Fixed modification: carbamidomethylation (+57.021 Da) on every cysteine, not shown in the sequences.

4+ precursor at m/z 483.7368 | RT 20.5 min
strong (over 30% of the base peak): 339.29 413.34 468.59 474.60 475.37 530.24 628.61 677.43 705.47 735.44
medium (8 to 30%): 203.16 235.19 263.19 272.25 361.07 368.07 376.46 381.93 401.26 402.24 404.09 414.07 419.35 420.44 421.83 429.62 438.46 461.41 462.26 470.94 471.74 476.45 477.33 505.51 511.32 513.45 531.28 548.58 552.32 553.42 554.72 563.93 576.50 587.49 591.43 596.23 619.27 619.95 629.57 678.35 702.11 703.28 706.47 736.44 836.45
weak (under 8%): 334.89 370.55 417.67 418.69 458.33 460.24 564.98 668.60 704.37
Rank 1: KVSHQGYGPATEFEEPR (0.98)
Modifications: none
Monoisotopic mass: 1930.9173 Da
Intensity explained: 30%
Cleavages seen: 6 of 16
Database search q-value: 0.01
Source protein: Alpha-2-macroglobulin receptor-associated protein (Lrpap1, Q99068)
Position in protein: 243-259
Measured neutral mass: 1930.918 Da
Residues the ladder does not order: K1-A10, P16-R17
Assigned peaks:
272.25: y2
339.29: y5(2+)
401.26: y3
468.59: b13(3+)
513.45: b10(2+)
530.24: y4
531.28: y4+i
563.93: b11(2+)
628.61: b12(2+)
677.43: y5
702.11: b13(2+)

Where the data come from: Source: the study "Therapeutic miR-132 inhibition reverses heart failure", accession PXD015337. The sample material stems from Rattus norvegicus. Recorded for this sample: material: neonatal rat cardiomyocytes, membrane protein fraction. The sample was digested using trypsin. Mass spectrometer: Orbitrap Fusion Lumos. MS2 resolution: low (0.5 m/z tolerance).